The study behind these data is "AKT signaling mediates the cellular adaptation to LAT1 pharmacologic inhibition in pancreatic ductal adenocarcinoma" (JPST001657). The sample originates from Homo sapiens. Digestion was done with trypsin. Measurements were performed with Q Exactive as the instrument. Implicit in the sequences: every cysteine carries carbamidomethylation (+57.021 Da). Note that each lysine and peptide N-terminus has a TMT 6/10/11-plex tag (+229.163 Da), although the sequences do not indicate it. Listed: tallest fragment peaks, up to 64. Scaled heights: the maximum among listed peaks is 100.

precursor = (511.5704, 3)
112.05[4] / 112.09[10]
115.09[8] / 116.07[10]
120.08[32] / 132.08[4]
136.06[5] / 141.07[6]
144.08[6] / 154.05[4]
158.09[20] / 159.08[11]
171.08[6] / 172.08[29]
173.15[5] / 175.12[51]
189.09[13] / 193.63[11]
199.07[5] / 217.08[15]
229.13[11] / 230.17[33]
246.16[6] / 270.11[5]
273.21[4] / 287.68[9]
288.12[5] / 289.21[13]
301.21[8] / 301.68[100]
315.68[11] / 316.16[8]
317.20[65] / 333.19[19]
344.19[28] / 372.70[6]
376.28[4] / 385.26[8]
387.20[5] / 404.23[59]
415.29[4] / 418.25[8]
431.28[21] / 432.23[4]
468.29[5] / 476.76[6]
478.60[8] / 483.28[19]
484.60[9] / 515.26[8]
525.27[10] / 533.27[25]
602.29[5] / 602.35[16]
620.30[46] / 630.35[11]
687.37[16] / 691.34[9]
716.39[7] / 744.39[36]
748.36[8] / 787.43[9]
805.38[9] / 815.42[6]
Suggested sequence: SPS[+79.9663]FGGASEASAR
Confidence in the match: 0.95
Mods: phosphorylation on S3
Monoisotopic mass: 1531.6871 Da
Mass error: +1.5 ppm
Share of listed intensity explained: 61%
Backbone bonds with an ion: 10 of 12
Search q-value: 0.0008
From protein: Trafficking protein particle complex subunit 12 (TRAPPC12, Q8WVT3)
Organism: Homo sapiens
Precursor neutral mass: 1531.689 Da
Order not fixed by the main ion series: P2-F4
Ion assignments:
175.12,y1+ +R
246.16,y2+ +A
333.19,y3+ +S
404.23,y4+ +A
533.27,y5+ +E
620.30,y6+ +S
691.34,y7+ +A
748.36,y8+ +G
805.38,y9+ +G
317.20,b1+ +S
158.09,y1-NH3+
229.13,y2-NH3+
316.16,y3-NH3+
387.20,y4-NH3+
515.26,y5-H2O+
602.29,y6-H2O+
483.28,b3-H3PO4+
630.35,b4-H3PO4+
687.37,b5-H3PO4+
744.39,b6-H3PO4+
815.42,b7-H3PO4+
289.21,a1+
141.07,internal AS-H2O
159.08,internal AS
189.09,internal SE-CO
199.07,internal SE-H2O
217.08,internal SE
270.11,internal ASE-H2O
288.12,internal ASE
112.09,immonium R-NH3
120.08,immonium F
230.17,tag ion